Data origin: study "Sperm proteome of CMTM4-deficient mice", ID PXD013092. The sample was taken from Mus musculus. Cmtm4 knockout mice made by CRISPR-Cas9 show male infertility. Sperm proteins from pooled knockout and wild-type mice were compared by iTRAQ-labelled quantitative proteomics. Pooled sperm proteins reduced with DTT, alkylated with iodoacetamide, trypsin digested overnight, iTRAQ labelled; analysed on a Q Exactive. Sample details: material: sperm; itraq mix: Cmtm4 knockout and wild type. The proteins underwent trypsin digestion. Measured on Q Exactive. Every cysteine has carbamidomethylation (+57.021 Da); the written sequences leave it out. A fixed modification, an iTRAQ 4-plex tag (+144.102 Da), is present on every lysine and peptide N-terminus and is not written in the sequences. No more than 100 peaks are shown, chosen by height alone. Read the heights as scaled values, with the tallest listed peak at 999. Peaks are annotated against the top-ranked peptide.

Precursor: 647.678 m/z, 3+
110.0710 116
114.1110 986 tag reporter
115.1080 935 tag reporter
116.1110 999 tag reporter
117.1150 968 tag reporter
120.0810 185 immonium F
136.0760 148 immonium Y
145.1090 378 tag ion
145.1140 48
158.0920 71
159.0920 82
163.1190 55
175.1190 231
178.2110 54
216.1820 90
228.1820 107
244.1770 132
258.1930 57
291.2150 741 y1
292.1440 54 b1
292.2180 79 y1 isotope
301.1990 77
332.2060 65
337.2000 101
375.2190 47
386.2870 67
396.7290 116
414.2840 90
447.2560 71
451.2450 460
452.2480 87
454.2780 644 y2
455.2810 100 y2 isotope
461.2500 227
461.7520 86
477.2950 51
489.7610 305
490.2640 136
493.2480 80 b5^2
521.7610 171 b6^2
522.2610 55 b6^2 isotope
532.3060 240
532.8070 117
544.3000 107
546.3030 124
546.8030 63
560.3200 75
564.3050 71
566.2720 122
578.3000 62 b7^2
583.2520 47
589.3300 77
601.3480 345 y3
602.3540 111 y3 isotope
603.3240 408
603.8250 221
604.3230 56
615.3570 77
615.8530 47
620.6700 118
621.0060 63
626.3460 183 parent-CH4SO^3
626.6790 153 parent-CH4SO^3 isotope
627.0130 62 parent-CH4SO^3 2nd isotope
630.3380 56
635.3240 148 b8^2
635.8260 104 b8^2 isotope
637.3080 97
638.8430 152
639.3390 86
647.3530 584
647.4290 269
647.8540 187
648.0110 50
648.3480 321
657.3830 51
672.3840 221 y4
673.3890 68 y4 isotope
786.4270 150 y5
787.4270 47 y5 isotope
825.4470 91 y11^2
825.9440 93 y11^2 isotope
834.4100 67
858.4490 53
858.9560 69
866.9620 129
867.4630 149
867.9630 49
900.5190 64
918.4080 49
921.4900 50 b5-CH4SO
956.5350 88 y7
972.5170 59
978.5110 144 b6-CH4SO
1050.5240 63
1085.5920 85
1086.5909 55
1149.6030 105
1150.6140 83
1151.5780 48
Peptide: M(ox)YKEEGLNAFYK
Probability: 99%
Mods: oxidation on M1
Elemental formula: C81[13C]9H137N18[15N]3O24S
Backbone bonds with an ion: 8 of 11
From protein: Solute carrier family 25 member 3 (Slc25a3, Q8VEM8)
Protein positions: 202-213
Protein's organism: Mus musculus
Residues the ladder does not order: Y2-E5